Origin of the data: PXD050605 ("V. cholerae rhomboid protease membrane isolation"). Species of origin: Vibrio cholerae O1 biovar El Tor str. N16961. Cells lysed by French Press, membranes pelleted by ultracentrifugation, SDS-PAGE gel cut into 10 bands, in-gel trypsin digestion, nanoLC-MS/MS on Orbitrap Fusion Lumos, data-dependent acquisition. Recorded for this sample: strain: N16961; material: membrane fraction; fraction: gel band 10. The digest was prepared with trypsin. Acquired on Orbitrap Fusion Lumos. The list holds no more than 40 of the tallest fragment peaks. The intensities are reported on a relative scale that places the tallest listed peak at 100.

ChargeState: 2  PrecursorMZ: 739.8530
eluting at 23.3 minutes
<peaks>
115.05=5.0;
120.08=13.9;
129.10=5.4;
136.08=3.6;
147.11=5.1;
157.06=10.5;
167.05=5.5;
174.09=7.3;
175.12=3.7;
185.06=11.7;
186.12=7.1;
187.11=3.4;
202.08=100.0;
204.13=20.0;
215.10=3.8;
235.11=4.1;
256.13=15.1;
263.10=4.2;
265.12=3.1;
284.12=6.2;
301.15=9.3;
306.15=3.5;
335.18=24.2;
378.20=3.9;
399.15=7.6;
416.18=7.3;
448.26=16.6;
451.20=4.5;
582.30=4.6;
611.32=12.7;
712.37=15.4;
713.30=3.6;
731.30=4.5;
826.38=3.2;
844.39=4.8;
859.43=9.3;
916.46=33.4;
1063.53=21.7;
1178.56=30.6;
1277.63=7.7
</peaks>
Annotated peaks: {"y1": 147.11, "y2": 204.13, "y3": 335.18, "y4": 448.26, "y5": 611.32, "y6": 712.37, "y7": 859.43, "y8": 916.46, "y9": 1063.53, "y10": 1178.56, "y11": 1277.63, "b2": 202.08, "b3": 301.15, "b4": 416.18, "y1-H2O": 129.10, "y2-H2O": 186.12, "y2-NH3": 187.11, "b2-NH3": 185.06, "b3-NH3": 284.12, "b4-NH3": 399.15, "a2": 174.09, "internal-VD": 215.10, "internal-DF-CO": 235.11, "internal-DF": 263.10, "internal-TY": 265.12, "internal-GFT": 306.15, "internal-TYL": 378.20, "immonium F": 120.08, "immonium Y": 136.08}
Candidate sequences: {"SNVDFGFTYLMGK": "99%"}
Modified residues: none; Chemical formula: C68H99N15O20S; Calculated mass: 1477.6912 Da; Precursor error: +0.2 ppm; Cleavages seen: 11 of 12; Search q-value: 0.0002; Protein match: Long-chain fatty acid transport protein (VC_1043, Q9KT62); Position in protein: 384-396; Species: Vibrio cholerae